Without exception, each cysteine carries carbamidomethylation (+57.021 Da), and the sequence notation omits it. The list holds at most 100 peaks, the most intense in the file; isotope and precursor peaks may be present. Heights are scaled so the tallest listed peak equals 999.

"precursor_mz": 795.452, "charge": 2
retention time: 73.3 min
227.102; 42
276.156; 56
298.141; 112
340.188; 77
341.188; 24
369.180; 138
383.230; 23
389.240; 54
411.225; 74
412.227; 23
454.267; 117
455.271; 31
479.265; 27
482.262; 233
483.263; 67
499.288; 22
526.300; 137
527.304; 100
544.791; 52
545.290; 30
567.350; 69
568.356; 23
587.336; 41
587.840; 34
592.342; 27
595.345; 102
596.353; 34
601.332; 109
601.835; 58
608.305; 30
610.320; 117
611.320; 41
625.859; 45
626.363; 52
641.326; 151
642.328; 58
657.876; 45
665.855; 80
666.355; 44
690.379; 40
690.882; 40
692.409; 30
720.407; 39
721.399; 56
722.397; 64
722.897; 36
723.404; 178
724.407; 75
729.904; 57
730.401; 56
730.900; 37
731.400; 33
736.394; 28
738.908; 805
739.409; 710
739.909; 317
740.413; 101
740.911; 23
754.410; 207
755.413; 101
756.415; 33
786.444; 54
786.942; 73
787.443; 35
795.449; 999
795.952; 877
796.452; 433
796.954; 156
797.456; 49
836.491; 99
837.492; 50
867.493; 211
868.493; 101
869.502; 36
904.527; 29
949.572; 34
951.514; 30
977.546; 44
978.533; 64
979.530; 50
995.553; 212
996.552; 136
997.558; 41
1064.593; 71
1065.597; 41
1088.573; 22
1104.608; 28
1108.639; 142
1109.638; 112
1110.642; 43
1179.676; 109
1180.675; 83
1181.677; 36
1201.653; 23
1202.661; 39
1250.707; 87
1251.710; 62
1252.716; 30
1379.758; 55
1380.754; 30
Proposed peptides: none found

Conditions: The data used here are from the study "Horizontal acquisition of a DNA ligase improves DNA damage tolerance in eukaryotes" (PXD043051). Sample origin: Adineta vaga. Conditions of this sample: material: whole animal soluble protein extract. The sample was digested using trypsin. The instrument in this experiment was timsTOF Pro.